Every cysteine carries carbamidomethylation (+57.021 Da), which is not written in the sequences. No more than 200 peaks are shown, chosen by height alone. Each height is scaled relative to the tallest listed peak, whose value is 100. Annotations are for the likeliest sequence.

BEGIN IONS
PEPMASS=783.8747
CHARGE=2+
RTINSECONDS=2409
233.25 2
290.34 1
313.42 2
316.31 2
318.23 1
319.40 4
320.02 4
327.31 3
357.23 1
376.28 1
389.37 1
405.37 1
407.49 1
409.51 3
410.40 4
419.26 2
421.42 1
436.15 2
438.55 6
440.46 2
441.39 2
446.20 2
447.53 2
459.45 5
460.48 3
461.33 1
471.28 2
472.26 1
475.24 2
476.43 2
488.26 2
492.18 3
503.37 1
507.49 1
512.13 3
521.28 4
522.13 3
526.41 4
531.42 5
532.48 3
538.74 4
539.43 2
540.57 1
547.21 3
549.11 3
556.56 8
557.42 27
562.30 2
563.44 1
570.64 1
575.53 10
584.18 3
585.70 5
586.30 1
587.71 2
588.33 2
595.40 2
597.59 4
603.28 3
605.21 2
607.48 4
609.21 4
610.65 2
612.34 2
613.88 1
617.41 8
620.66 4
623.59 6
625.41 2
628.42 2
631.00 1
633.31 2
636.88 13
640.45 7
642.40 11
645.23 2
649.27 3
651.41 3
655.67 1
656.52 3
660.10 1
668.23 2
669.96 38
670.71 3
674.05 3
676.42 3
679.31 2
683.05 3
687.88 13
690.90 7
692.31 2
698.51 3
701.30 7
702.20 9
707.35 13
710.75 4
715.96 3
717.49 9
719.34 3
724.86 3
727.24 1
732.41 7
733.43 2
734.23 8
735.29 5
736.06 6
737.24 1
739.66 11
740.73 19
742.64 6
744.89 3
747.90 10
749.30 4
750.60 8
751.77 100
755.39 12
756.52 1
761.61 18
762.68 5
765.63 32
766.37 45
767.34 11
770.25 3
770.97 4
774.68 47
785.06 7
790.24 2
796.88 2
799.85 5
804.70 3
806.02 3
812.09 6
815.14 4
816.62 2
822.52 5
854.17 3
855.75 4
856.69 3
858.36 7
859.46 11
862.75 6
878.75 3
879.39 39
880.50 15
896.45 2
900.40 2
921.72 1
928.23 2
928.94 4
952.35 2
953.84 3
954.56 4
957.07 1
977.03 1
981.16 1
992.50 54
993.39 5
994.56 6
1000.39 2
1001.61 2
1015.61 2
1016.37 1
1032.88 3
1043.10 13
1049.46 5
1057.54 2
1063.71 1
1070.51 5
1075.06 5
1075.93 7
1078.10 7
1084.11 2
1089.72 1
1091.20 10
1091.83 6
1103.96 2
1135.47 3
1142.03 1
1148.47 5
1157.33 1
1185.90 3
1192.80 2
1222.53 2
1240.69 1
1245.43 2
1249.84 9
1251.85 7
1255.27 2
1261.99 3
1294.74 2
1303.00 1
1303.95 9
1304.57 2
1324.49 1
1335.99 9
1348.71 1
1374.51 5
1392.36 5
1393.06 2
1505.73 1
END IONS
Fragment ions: 492.18: y4, 707.35: y6 +TN, 879.39: y8 +GD, 992.50: y9 +I, 1249.84: y12 +GTV, 575.53: b5, 475.24: y4-NH3, 557.42: b5-H2O, 1304.57: b12-NH3, 774.68: parent-H2O^2, 880.50: y8 M+1, 993.39: y9 M+1
Top candidate: MWGTVIGDTNM[Oxidation]VAR, probability 0.99
Modified residues: oxidation on M11
Elemental formula: C66H107N19O21S2
Calculated mass: 1565.7330 Da
Share of listed intensity explained: 20%
Backbone bonds with an ion: 5 of 13
Residues whose order the peaks leave open: M1-W2, G3-V5, G7-D8, T9-N10, M11-R14

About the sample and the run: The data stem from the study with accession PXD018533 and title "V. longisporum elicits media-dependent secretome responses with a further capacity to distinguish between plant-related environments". organism=Verticillium longisporum. Conditions of this sample: strain: Vl43; material: culture supernatant (exoproteome); medium: simulated xylem medium; time: 4 days in test medium after 4 days pre-culture. Digested with trypsin. Fragmentation by CID; spectra measured on LTQ Orbitrap Velos. Expect fragment mass errors of up to 0.5 m/z.